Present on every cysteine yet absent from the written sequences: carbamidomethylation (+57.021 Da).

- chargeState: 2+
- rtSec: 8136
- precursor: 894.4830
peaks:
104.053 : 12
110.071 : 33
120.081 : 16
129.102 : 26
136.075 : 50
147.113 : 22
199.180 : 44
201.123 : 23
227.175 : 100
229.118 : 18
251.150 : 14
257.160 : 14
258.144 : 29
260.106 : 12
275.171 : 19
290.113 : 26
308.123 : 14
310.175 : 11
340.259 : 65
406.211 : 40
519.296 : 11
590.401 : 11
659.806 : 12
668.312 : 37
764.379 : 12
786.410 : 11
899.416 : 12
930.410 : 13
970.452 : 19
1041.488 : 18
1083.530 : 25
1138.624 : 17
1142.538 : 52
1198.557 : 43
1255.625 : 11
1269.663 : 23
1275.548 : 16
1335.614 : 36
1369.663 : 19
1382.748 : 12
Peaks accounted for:
- 104.053: imm. M
- 110.071: imm. H
- 129.102: y1-18
- 136.075: imm. Y
- 147.113: y1
- 199.180: a2
- 227.175: b2
- 251.150: internal IH
- 257.160: y2-18
- 258.144: y2-17
- 260.106: internal MQ
- 275.171: y2
- 340.259: b3
- 406.211: y3
- 519.296: y4
- 590.401: b5
- 668.312: y11^2
- 764.379: y6
- 1083.530: y9
- 1138.624: b10
- 1198.557: y10
- 1269.663: b11
- 1335.614: y11
- 1382.748: b12
Candidate: IILIHN[+0.9840]GYVNMIMQK 99%
Precursor error: +2.3 ppm
Intensity explained: 71%
Residues whose order the peaks leave open: G7-V9

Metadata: Sample details: organism: microbial mat metagenome (Epsilon- and Gammaproteobacteria); material: filamentous microbial biofilm; setting: shallow-water marine gas vent, about 3 m depth; extract: total protein, Laemmli buffer and urea, in-gel trypsin digest; method: label-free nanoLC-MS/MS, C18, Q Exactive HF, data-dependent acquisition. The proteins were cleaved with trypsin.